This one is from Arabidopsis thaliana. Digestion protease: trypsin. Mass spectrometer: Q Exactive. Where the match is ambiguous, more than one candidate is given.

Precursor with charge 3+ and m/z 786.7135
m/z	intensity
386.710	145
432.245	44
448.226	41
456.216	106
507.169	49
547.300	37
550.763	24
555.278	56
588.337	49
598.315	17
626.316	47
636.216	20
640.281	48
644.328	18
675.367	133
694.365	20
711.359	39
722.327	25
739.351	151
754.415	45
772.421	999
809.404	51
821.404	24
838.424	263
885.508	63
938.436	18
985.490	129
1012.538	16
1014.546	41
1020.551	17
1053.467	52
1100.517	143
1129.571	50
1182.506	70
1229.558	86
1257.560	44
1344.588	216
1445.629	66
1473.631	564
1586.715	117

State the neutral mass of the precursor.
It is 2357.119 Da, since (m/z − 1.00728) × 3 gives that value.

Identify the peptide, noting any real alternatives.
#1 AGYPHNVVFDEDEIPSGVDVAK (prob. 99%)

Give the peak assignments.
y8 at 772.421, b13 at 1473.631, b8 at 838.424, b12 at 1344.588, b7 at 739.351, y8++ at 386.710, b10 at 1100.517, y7 at 675.367, b9 at 985.490, b14 at 1586.715, b11 at 1229.558, a13 at 1445.629, y9 at 885.508, int(PSGVDV) at 555.278, y11 at 1129.571, int(FDED) at 507.169, y6 at 588.337, b6 at 640.281, y8-H2O at 754.415, y4 at 432.245, y10 at 1014.546, a7 at 711.359, int(PHNVV) at 547.300, b7-NH3 at 722.327, b10++ at 550.763, int(PHNVVF) at 694.365

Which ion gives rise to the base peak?
m/z: 772.421 | Ion: y8 | Description: the last 8 residues (PSGVDVAK), charge 1+

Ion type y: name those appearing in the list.
y4, y6, y7, y8, y9, y10 and y11.

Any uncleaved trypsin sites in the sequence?
Missed sites: 0.

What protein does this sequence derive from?
Plastocyanin major isoform, chloroplastic (DRT112, P42699), residues 101 to 122.